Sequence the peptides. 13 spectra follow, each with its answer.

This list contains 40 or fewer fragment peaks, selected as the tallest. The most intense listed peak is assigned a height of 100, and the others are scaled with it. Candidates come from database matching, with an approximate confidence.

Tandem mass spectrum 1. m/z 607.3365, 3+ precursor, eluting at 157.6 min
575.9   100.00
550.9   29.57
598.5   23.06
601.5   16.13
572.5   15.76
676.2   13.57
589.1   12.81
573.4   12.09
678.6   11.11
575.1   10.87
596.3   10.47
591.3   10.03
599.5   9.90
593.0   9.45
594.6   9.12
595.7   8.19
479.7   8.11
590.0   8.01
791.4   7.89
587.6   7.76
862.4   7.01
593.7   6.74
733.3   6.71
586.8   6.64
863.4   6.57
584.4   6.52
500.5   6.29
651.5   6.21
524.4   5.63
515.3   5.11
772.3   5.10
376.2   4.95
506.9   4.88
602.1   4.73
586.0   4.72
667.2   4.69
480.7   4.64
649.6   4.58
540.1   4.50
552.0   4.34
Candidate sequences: {"[TMT6plex]-RAFPAWADTSILSR": "90%"}
Peak assignments:
479.7	b6^2+
515.3	b7^2+
572.5	b8^2+
575.1	y5
601.5	p-18^3+
676.2	y6
772.3	b5
791.4	y7
862.4	y8

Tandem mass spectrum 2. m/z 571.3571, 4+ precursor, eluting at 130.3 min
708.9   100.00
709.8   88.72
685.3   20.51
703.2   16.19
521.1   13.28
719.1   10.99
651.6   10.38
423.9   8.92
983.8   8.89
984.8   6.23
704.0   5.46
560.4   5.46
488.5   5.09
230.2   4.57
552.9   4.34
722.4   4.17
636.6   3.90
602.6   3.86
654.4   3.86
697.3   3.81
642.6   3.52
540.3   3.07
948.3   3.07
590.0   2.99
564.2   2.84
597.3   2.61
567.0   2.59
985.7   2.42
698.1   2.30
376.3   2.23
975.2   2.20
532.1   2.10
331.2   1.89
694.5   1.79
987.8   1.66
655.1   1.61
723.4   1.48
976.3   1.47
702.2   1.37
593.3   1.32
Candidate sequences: {"[TMT6plex]-TYVEK[TMT6plex]VEELK[TMT6plex]K[TMT6plex]": "99%"}
Peak assignments:
331.2	b1
376.3	y1
423.9	y3^2+
488.5	y4^2+
521.1	y7^3+
540.3	b5^2+
552.9	y5^2+
564.2	y8^3+
567.0	p-18^4+
590.0	b6^2+
597.3	y9^3+
602.6	y6^2+
651.6	y10^3+
654.4	b7^2+
719.1	b8^2+
722.4	b4
723.4	b4 isotope

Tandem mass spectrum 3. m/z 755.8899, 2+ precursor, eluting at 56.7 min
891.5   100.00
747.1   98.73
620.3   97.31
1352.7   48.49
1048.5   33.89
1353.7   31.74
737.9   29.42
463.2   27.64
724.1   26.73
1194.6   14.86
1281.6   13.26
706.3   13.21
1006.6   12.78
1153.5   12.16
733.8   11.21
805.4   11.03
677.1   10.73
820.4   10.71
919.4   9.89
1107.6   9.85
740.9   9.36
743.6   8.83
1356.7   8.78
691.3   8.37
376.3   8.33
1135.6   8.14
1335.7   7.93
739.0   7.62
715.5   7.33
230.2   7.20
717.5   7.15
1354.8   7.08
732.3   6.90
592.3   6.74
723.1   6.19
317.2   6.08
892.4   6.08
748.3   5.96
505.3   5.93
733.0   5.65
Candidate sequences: {"[TMT6plex]-SSTDANNESK[TMT6plex]": "99%"}
Peak assignments:
317.2	b1
376.3	y1 or a2
463.2	y2
505.3	b3
620.3	b4
691.3	b5
706.3	y4
747.1	p-18^2+
805.4	b6
820.4	y5
891.5	y6
892.4	y6 isotope
919.4	b7
1006.6	y7
1048.5	b8
1107.6	y8
1135.6	b9
1194.6	y9

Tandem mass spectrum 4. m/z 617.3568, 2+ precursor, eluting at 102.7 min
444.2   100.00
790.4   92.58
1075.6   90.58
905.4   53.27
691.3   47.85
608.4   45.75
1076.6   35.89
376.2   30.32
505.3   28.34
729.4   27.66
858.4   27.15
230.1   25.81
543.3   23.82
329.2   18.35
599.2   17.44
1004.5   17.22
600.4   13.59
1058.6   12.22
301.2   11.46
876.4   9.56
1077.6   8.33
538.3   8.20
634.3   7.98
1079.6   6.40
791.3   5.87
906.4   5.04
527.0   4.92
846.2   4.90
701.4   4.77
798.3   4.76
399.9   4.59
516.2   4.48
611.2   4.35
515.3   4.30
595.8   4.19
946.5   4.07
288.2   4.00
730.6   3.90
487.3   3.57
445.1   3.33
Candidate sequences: {"[TMT6plex]-VDVGEEK[TMT6plex]": "99%"}
Peak assignments:
301.2	a1
329.2	b1
376.2	y1
444.2	b2
445.1	b2 isotope
487.3	y2-18
505.3	y2
515.3	a3
543.3	b3
608.4	p-18^2+
634.3	y3
691.3	y4
701.4	a5
729.4	b5
790.4	y5
791.3	y5 isotope
858.4	b6
905.4	y6
906.4	y6 isotope

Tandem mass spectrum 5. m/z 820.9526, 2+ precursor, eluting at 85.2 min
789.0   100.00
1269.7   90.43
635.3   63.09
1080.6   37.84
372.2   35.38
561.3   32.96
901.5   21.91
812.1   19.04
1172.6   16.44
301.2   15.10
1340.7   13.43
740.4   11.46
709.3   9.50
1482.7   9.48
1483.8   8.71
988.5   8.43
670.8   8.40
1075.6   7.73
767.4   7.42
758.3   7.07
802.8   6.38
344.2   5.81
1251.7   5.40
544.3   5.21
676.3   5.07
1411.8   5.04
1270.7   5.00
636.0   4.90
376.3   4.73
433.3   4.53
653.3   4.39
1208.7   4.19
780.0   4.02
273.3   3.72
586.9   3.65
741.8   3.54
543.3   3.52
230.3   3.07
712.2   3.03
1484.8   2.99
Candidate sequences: {"[TMT6plex]-AAPPSSPQDQGK[TMT6plex]": "99%"}
Peak assignments:
273.3	a1
301.2	b1
344.2	a2
372.2	b2
376.3	y1
433.3	y2
543.3	y3-18
544.3	y3-17
561.3	y3
586.9	y9^2+
635.3	b5-18 or y10^2+
653.3	b5
670.8	y11^2+
676.3	y4
740.4	b6
812.1	p-18^2+
901.5	y6
988.5	y7
1075.6	y8
1080.6	b9
1172.6	y9
1208.7	b10
1251.7	y10-18
1269.7	y10
1270.7	y10 isotope
1340.7	y11

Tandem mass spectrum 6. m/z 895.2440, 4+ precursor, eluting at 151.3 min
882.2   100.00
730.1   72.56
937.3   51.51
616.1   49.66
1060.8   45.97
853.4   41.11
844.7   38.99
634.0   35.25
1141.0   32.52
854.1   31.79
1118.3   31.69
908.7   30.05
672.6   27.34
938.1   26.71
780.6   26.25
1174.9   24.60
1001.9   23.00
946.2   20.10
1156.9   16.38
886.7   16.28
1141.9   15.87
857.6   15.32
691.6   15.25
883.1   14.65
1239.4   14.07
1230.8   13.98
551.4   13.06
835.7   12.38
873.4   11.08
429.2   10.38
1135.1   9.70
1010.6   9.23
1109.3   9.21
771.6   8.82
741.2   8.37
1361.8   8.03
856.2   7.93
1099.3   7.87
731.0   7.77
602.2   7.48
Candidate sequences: {"[TMT6plex]-K[TMT6plex]VGNPFELDTQQGPQVDK[TMT6plex]EQFEK[TMT6plex]": "99%"}
Peak assignments:
429.2	b4^2+
551.4	b6^2+
616.1	b7^2+
634.0	y6^2+
672.6	b8^2+
691.6	y7^2+
730.1	b9^2+
741.2	y8^2+
780.6	y4 or b10^2+
835.7	b11-18^2+
844.7	b11^2+
853.4	y10^2+
857.6	b4
882.2	y11^2+
908.7	b12^2+
937.3	b13^2+
946.2	y12^2+
1060.8	y14^2+
1099.3	b16^2+
1118.3	y15^2+
1156.9	b17^2+
1174.9	y16^2+
1239.4	y17^2+

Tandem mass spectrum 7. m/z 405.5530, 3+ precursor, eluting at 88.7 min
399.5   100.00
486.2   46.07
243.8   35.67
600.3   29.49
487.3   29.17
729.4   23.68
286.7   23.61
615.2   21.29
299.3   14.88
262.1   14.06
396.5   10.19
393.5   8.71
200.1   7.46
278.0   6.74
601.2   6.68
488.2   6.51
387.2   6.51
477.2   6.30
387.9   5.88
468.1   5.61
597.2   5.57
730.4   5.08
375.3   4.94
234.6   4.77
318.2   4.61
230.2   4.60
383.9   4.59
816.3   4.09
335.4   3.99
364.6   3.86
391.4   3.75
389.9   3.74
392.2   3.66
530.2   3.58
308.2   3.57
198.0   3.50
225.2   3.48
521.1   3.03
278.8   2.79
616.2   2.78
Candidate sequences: {"[TMT6plex]-AWLESHSR": "99%"}
Peak assignments:
243.8	y4^2+
262.1	y2
299.3	y5-18^2+
308.2	y5^2+
364.6	y6^2+
399.5	p-18^3+
477.2	b6^2+
486.2	y4
597.2	y5-18
600.3	b3
601.2	b3 isotope
615.2	y5
616.2	y5 isotope
729.4	b4
730.4	b4 isotope

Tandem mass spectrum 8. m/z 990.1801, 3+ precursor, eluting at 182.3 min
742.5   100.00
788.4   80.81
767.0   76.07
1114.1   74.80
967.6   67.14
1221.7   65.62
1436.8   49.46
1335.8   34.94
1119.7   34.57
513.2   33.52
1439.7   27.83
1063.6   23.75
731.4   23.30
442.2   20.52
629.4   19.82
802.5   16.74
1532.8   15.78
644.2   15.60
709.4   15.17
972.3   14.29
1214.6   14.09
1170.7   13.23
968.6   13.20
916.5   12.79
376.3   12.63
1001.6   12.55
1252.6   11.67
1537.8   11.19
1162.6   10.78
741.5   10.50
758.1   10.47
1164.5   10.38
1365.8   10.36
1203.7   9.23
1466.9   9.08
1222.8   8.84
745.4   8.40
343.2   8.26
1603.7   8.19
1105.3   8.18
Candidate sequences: {"[TMT6plex]-GASAILPGAPGDEAPGSEVFQGPEEK[TMT6plex]": "90%"}
Peak assignments:
376.3	y1
629.4	b5
731.4	y4
742.5	b6
767.0	y12^2+
788.4	y5
802.5	y13^2+
916.5	y6
967.6	b9
968.6	b9 isotope
1001.6	y17^2+
1063.6	y7
1105.3	y20-18^2+
1114.1	y20^2+
1119.7	b22^2+
1162.6	y8
1170.7	y21^2+
1365.8	b13
1436.8	b14
1532.8	y12
1603.7	y13

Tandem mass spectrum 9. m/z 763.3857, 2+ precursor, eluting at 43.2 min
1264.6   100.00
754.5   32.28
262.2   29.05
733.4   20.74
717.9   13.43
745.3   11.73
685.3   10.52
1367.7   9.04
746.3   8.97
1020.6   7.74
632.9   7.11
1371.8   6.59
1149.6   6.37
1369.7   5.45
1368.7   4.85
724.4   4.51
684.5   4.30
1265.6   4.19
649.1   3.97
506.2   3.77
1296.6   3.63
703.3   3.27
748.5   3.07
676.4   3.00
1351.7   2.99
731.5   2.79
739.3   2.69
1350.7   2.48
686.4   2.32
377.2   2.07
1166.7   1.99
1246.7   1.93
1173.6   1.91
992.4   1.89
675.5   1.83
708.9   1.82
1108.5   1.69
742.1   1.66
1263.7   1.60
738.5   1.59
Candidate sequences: {"[TMT6plex]-SGC[Carbamidomethyl]K[TMT6plex]EEDSR": "99%"}
Peak assignments:
262.2	y2
377.2	y3
632.9	b7^2+
676.4	b8^2+
754.5	p-18^2+
1020.6	b5
1149.6	b6
1246.7	b7-18
1264.6	b7
1265.6	b7 isotope
1351.7	b8

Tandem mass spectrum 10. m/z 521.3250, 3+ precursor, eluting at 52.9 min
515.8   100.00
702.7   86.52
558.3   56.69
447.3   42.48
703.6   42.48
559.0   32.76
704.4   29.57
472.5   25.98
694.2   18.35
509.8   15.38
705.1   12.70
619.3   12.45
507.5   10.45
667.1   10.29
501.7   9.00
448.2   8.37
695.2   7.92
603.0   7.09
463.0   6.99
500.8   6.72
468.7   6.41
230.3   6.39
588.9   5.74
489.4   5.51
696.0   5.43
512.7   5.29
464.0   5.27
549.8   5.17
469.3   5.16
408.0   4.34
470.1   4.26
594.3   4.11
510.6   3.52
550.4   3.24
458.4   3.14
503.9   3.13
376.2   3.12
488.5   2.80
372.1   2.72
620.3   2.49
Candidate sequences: {"[TMT6plex]-RK[TMT6plex]AEGDAK[TMT6plex]": "99%"}
Peak assignments:
376.2	y1
447.3	y2
448.2	y2 isotope
472.5	b4^2+
500.8	b5^2+
558.3	b6^2+
588.9	y7^2+
619.3	y4
620.3	y4 isotope

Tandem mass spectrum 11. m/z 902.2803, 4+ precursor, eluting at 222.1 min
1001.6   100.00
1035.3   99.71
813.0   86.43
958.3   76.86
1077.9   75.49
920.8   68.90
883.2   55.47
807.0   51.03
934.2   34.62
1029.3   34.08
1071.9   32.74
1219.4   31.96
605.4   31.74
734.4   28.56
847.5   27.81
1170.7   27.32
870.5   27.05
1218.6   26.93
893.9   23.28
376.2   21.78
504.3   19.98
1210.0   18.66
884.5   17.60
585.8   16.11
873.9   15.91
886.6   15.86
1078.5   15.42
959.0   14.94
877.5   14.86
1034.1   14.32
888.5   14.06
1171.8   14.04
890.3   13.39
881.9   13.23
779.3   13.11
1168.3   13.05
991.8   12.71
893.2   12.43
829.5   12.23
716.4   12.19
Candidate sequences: {"[TMT6plex]-VLVAQHDAYK[TMT6plex]GLLPEELTPLILETQK[TMT6plex]": "90%"}
Peak assignments:
376.2	y1
504.3	y2
605.4	y3
716.4	y4-18
734.4	y4
779.3	b17^3+
813.0	b18^3+
829.5	y5-18
847.5	y5
870.5	y13^2+
877.5	b6
883.2	b20^3+
920.8	b21^3+
934.2	b13^2+
958.3	b22^3+
1001.6	b23^3+
1035.3	b24^3+
1077.9	b25^3+
1168.3	b17^2+
1170.7	y8
1171.8	y8 isotope
1218.6	b18^2+

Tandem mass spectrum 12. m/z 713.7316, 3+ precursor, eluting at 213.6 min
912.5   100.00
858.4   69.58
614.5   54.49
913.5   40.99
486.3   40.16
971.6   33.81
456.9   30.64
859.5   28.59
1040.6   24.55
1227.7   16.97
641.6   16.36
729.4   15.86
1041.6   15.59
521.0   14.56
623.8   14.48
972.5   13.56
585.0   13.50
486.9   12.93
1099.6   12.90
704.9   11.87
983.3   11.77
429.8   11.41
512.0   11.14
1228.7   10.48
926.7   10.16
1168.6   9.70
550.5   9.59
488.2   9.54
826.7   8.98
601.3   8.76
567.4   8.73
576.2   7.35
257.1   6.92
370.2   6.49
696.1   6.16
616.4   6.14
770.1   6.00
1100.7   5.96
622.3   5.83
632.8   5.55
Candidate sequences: {"[TMT6plex]-TGDLLEIQQPVDLEALR": "99%"}
Peak assignments:
370.2	b2-18
429.8	b6^2+
456.9	y8^2+
486.3	b7^2+ or b3-17
488.2	y4
512.0	y9-18^2+
521.0	y9^2+
550.5	b8^2+
585.0	y10^2+
601.3	y5
614.5	b9^2+
616.4	b4
641.6	y11^2+
729.4	b5
770.1	b12^2+
826.7	b13^2+
858.4	b6
859.5	b6 isotope
912.5	y8
913.5	y8 isotope
926.7	b15^2+
971.6	b7
972.5	b7 isotope
983.3	b16^2+
1040.6	y9
1041.6	y9 isotope
1099.6	b8
1100.7	b8 isotope
1168.6	y10
1227.7	b9
1228.7	b9 isotope

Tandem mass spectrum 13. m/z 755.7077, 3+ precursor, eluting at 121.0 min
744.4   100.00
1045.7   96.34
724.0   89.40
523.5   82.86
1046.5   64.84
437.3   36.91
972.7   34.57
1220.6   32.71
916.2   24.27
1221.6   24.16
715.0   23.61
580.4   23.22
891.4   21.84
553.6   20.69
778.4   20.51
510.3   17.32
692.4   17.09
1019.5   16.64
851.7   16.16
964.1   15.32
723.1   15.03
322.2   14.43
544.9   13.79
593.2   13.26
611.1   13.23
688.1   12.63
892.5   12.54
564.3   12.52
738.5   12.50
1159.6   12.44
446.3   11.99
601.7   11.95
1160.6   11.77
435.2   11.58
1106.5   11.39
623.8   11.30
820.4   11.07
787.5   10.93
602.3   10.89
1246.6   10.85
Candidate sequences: {"[TMT6plex]-ENM[Oxidation]ASLQSNPQQQELFR": "99%"}
Peak assignments:
322.2	y2
435.2	y3
446.3	b6^2+
510.3	b7^2+
523.5	y8^2+
544.9	b8-18^2+
564.3	y4
580.4	y9^2+
611.1	b9^2+
623.8	y10^2+
688.1	y11^2+
692.4	y5
744.4	y12^2+
778.4	b5
787.5	b12^2+
820.4	y6
851.7	b13^2+
891.4	b6
892.5	b6 isotope
916.2	b14^2+
972.7	b15^2+
1019.5	b7
1045.7	y8
1046.5	y8 isotope
1106.5	b8
1159.6	y9
1220.6	b9
1221.6	b9 isotope
1246.6	y10

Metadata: Sample source (organism): Rattus norvegicus. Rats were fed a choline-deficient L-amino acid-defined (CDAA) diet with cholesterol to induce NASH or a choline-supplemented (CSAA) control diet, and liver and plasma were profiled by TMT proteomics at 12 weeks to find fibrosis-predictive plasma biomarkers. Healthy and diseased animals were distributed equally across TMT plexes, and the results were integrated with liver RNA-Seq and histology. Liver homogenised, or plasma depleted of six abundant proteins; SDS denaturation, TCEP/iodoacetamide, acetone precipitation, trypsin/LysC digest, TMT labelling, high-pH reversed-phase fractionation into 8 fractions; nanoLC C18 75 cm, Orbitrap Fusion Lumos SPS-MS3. Sample conditions: strain: Han Wistar (RjHan:WI); time: 12 weeks on diet; diet: CDAA and CSAA animals mixed in one TMT plex. Proteolysis was carried out with trypsin. Fragmentation: CID; instrument: Orbitrap Fusion Lumos. Fragments were measured at unit resolution, so match them within 0.5 m/z.